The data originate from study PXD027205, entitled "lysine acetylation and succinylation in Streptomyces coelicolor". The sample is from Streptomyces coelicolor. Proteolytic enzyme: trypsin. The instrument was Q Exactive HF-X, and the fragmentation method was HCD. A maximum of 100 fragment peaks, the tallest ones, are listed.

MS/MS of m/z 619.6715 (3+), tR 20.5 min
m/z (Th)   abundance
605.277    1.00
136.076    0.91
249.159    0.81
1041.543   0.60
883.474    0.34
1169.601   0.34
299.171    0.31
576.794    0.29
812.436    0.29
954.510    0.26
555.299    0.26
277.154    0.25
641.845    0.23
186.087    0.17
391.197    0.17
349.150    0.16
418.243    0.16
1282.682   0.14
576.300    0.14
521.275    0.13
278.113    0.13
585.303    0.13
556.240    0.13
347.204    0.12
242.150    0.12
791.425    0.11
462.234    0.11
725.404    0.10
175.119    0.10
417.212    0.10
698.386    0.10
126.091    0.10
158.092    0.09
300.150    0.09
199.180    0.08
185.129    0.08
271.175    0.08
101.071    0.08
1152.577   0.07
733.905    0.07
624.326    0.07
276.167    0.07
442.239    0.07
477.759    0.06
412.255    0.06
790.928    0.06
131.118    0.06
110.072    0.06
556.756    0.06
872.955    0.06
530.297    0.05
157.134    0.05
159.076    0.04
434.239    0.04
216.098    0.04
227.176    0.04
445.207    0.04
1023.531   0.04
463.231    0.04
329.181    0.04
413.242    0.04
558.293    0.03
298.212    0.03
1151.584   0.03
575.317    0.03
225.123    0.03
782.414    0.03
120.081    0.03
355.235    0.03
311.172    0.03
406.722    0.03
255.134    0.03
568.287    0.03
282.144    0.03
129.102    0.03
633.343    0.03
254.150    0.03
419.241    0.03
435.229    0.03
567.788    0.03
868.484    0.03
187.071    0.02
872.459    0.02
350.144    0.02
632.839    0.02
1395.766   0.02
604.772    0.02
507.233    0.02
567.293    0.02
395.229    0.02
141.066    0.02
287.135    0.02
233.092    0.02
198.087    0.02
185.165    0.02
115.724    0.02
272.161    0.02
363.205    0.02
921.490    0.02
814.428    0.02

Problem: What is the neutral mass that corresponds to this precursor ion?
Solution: That works out to 1855.993 Da: (m/z − 1.00728) × 3.

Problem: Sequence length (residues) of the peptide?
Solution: 17 residues long.

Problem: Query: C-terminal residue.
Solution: It is arginine (R).

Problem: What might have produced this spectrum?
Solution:
* IYNALLQSAASK[Acetyl]HAATR [99%]

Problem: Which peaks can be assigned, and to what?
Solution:
ion	m/z
immonium Y	136.076
a2	249.159
y10	1041.543
y8	883.474
y11	1169.601
int. NAL	299.171
y11-NH3^2	576.794
y7	812.436
y9	954.510
y5	555.299
b2	277.154
y12^2	641.845
int. NA	186.087
b3	391.197
int. YNA	349.150
y4	418.243
y12	1282.682
y11-H2O^2	576.300
y10^2	521.275
int. YN	278.113
y11^2	585.303
y3	347.204
int. LQ	242.150
b15^2	791.425
b4	462.234
y6	725.404
y1	175.119
y13^2	698.386
immonium K(ac)-NH3	126.091
y1-NH3	158.092
int. LL-CO	199.180
int. AL	185.129
immonium Q	101.071
y11-NH3	1152.577
y14^2	733.905
y2	276.167
y8^2	442.239
y9^2	477.759
int. NALL	412.255
y15^2	790.928
immonium H	110.072
int. AL-CO	157.134
int. SA	159.076
a4	434.239
int. QS	216.098
int. LL	227.176
b4-NH3	445.207
y10-H2O	1023.531
int. LQS	329.181
b5-NH3	558.293
int. ALL	298.212
y11-H2O	1151.584
b5	575.317
b15-H2O^2	782.414
int. LLQ	355.235
int. LQS-H2O	311.172
y7^2	406.722
y12-H2O^2 iso1	633.343
y16^2	872.459
y12-H2O^2	632.839
y13	1395.766
int. SA-H2O	141.066
int. QSA	287.135
int. QS-H2O	198.087
y6^2	363.205

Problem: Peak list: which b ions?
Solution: b2, b3, b4, b5 and b15.

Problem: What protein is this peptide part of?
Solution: ATP synthase gamma chain (atpG, Q9K4D4), residues 237 to 253.

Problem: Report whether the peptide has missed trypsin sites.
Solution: Missed sites: 0.

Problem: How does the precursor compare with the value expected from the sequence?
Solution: Calculated m/z 619.6708 implies an error of +1.2 ppm.